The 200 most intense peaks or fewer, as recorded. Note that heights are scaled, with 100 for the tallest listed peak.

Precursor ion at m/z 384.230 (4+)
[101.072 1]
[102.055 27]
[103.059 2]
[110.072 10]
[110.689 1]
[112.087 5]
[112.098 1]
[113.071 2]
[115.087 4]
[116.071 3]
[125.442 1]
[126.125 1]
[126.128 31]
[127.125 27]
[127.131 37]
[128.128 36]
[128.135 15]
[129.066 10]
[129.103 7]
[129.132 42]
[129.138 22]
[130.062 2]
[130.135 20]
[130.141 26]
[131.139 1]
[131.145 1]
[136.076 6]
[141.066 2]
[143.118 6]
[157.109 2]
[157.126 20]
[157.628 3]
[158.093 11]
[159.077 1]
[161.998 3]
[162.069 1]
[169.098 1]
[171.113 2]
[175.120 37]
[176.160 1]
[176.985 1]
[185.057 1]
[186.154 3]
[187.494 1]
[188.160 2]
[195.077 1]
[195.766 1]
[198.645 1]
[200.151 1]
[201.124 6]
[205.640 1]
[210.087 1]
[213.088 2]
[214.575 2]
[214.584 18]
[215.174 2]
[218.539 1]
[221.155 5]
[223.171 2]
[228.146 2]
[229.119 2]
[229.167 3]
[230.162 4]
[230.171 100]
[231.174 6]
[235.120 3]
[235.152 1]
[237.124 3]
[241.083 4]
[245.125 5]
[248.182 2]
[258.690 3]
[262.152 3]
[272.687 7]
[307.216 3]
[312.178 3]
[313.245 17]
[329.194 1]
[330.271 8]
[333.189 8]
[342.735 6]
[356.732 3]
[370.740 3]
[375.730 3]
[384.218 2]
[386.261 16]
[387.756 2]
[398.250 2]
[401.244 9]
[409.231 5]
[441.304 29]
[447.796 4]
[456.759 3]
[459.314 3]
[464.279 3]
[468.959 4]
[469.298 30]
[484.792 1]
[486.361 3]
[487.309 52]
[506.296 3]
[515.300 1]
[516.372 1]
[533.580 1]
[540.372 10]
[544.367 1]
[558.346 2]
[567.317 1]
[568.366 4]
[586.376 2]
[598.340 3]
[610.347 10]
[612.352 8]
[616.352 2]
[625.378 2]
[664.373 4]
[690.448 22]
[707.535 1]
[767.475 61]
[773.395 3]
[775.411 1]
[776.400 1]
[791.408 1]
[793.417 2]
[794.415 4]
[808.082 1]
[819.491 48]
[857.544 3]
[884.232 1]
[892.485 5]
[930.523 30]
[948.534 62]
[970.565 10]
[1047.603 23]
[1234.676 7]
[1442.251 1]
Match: EK[TMT6plex]VEEK[TMT6plex]ASR (confidence 99%)
Formula: C60[13C]8H118N16[15N]2O21; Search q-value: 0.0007; Source protein: Parathymosin (PTMS, P20962); Precursor neutral mass: 1532.891 Da; Residues whose order the peaks leave open: none
What each peak is:
y_1: 175.120
y_2: 262.152
y_3: 333.189
y_4: 690.448
y_5: 819.491
y_6: 948.534
y_7: 1047.603
y_8(3+): 468.959
b_2: 487.309
b_3: 586.376
b_6(3+): 401.244
y_1-H2O: 157.109
y_1-NH3: 158.093
y_2-NH3: 245.125
y_6-H2O: 930.523
y_7-H2O(2+): 515.300
b_2-H2O: 469.298
b_2-H2O(2+): 235.152
b_3-H2O: 568.366
a_1: 102.055
a_2: 459.314
AS-H2O internal: 141.066
AS internal: 159.077
VE-CO internal: 201.124
VE internal: 229.119
EK[TMT6plex]A internal: 558.346
EEK[TMT6plex]-H2O internal: 598.340
EEK[TMT6plex] internal: 616.352
R-NH3 immonium: 112.087
whole tag: 230.171
tag reporter: 126.125
tag reporter: 126.128
tag reporter: 127.125
tag reporter: 127.131
tag reporter: 128.128
tag reporter: 128.135
tag reporter: 129.132
tag reporter: 129.138
tag reporter: 130.135
tag reporter: 130.141
tag reporter: 131.139
tag reporter: 131.145
a_1 isotope: 103.059
whole tag isotope: 231.174

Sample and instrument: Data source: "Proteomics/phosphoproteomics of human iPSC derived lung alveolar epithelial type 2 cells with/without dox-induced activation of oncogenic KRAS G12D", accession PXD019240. The sample derives from Homo sapiens. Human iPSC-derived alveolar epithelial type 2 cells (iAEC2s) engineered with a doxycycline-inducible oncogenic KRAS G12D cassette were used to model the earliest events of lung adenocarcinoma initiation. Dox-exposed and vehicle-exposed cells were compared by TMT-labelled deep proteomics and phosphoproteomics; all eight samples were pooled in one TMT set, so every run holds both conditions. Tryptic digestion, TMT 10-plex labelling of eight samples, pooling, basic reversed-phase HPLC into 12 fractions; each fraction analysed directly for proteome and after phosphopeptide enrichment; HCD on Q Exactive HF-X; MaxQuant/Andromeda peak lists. The sample: strain: iPSC line with NKX2-1 GFP and SFTPC tdTomato reporters; material: iPSC-derived alveolar epithelial type 2 cells; genotype: doxycycline-inducible KRAS G12D in AAVS1; extract: whole proteome; tmt mix: doxycycline vs vehicle. The digest was prepared with trypsin. Which instrument? Q Exactive HF-X. Fragment m/z values are singly charged equivalents where a charge could be assigned, and as recorded otherwise.